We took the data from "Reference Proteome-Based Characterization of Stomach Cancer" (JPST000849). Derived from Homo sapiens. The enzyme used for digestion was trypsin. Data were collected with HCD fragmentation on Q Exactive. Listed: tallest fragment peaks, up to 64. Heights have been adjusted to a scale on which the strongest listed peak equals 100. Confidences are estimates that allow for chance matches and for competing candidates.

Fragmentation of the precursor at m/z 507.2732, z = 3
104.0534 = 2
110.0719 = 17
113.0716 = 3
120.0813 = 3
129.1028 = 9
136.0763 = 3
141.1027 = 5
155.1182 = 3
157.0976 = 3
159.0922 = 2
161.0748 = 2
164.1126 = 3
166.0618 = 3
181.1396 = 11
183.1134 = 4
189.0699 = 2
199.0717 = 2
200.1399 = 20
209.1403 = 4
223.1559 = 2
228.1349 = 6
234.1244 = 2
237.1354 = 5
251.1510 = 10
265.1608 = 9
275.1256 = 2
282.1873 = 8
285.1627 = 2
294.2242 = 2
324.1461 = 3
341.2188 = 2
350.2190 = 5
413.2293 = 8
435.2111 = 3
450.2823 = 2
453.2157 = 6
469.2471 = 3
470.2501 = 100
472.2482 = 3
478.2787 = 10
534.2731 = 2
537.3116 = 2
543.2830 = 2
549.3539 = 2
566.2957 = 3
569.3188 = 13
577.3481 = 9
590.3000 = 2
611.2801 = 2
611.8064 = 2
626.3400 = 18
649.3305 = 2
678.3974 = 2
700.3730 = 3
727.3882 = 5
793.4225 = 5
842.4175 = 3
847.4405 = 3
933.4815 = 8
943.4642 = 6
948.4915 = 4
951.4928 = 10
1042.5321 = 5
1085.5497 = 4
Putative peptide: NLLHVTDTGVGMTR(+6.02), probability 0.99
Modifications: a heavy SILAC label on R14 | Molecular formula: C57[13C]6H108N20O21S | Precursor mass error: +3.8 ppm | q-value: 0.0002 | From protein: Endoplasmin (HSP90B1, P14625) | Species: Homo sapiens | Precursor neutral mass: 1518.798 Da | Residues the ladder does not order: N1-L2
Identified fragments:
104.0534 = 2 imm M
110.0719 = 17 imm H
113.0716 = 3 ?
120.0813 = 3 ?
129.1028 = 9 internal GV-28
136.0763 = 3 ?
141.1027 = 5 ?
155.1182 = 3 ?
157.0976 = 3 internal GV
159.0922 = 2 ?
161.0748 = 2 internal GM-28
164.1126 = 3 y1-17
166.0618 = 3 ?
181.1396 = 11 y1
183.1134 = 4 ?
189.0699 = 2 internal GM
199.0717 = 2 ?
200.1399 = 20 a2
209.1403 = 4 internal HV-28
223.1559 = 2 internal LH-28
228.1349 = 6 b2
234.1244 = 2 ?
237.1354 = 5 internal HV
251.1510 = 10 internal LH
265.1608 = 9 y2-17
275.1256 = 2 ?
282.1873 = 8 y2
285.1627 = 2 y5^2
294.2242 = 2 ?
324.1461 = 3 ?
341.2188 = 2 b3
350.2190 = 5 internal LHV
413.2293 = 8 y3
435.2111 = 3 ?
450.2823 = 2 a4
453.2157 = 6 ?
469.2471 = 3 ?
470.2501 = 100 y4
472.2482 = 3 ?
478.2787 = 10 b4
534.2731 = 2 ?
537.3116 = 2 ?
543.2830 = 2 ?
549.3539 = 2 a5
566.2957 = 3 ?
569.3188 = 13 y5
577.3481 = 9 b5
590.3000 = 2 y11^2
611.2801 = 2 ?
611.8064 = 2 ?
626.3400 = 18 y6
649.3305 = 2 ?
678.3974 = 2 b6
700.3730 = 3 ?
727.3882 = 5 y7
793.4225 = 5 b7
842.4175 = 3 y8
847.4405 = 3 ?
933.4815 = 8 b9-18
943.4642 = 6 y9
948.4915 = 4 ?
951.4928 = 10 b9
1042.5321 = 5 y10
1085.5497 = 4 ?